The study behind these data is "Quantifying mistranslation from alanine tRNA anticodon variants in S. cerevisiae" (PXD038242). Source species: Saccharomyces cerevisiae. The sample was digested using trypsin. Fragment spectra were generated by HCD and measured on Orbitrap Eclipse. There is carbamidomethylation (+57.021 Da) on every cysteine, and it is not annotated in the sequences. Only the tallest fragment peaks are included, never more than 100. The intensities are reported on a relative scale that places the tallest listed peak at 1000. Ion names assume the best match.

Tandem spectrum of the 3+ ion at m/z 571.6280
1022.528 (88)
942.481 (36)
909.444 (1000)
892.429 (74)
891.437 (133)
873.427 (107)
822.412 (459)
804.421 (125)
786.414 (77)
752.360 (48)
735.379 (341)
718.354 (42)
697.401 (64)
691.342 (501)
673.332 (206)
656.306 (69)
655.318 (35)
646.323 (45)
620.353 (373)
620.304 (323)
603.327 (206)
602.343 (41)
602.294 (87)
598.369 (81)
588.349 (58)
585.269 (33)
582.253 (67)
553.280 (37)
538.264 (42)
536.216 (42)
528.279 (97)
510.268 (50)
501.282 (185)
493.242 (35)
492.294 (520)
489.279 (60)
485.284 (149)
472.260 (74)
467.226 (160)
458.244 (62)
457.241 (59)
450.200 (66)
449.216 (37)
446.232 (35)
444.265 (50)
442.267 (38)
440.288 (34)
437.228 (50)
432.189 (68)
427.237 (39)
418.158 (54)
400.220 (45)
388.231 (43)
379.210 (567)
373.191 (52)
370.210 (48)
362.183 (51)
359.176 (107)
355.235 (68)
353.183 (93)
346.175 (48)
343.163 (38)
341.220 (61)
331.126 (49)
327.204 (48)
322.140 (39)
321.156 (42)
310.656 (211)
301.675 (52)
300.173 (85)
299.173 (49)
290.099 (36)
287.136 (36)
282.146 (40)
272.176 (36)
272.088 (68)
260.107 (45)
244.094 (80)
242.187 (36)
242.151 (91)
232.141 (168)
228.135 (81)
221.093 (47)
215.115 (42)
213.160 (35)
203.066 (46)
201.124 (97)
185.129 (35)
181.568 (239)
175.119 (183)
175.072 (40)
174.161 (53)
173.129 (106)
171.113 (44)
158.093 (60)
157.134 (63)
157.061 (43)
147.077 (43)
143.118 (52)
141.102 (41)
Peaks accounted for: {"175.119": "y1", "232.141": "y2", "379.210": "y3", "492.294": "y4", "620.353": "y5", "735.379": "y6", "822.412": "y7", "909.444": "y8", "1022.528": "y9", "221.093": "b2", "322.140": "b3", "450.200": "b4", "620.304": "b5", "310.656": "b5++", "691.342": "b6", "346.175": "b6++", "804.421": "b7", "446.232": "b8++", "158.093": "y1-NH3", "215.115": "y2-NH3", "362.183": "y3-NH3", "603.327": "y5-NH3", "718.354": "y6-NH3", "891.437": "y8-H2O", "432.189": "b4-H2O", "602.294": "b5-H2O", "673.332": "b6-H2O", "786.414": "b7-H2O", "437.228": "b8-H2O++", "147.077": "internal SS-CO", "157.061": "internal SS-H2O", "157.134": "internal AI-CO", "173.129": "internal IS-CO", "175.072": "internal SS", "185.129": "internal AI", "201.124": "internal IS", "203.066": "internal SD", "242.151": "internal K[+42.0106]A", "244.094": "internal DQ", "272.088": "internal SSD-H2O", "287.136": "internal GTQ", "290.099": "internal SSD", "299.173": "internal QK[+42.0106]", "331.126": "internal SDQ", "355.235": "internal K[+42.0106]AI", "370.210": "internal QK[+42.0106]A", "400.220": "internal TQK[+42.0106]", "418.158": "internal SSDQ", "442.267": "internal K[+42.0106]AIS", "457.241": "internal GTQK[+42.0106]", "143.118": "imm K(ac)"}
Top hit: YGTQK[+42.0106]AISSDQLFGR
Assignment confidence: very high
Next best: none in contention
Modified residues: acetylation on K5
Precursor mass error: +5.4 ppm
Matched intensity: 70%
Bonds covered: 13 of 14
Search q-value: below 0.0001
Protein match: ADP-ribosylation factor GTPase-activating protein GLO3 (GLO3, P38682)
Position in protein: 382-396
Protein's organism: Saccharomyces cerevisiae
Observed mass: 1711.862 Da
Residues whose order the peaks leave open: Y1-G2